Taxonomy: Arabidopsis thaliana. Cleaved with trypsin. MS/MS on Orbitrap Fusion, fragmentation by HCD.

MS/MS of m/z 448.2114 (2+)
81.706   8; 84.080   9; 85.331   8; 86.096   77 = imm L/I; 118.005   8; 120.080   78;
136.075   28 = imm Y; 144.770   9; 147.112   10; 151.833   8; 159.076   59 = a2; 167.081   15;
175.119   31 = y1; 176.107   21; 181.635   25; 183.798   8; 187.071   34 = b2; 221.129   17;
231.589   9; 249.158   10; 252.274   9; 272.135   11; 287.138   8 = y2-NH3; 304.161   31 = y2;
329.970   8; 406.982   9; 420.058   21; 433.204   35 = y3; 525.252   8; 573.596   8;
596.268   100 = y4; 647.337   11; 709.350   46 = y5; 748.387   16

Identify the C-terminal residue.
Arginine [R].

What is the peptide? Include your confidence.
DALYEER, 0.98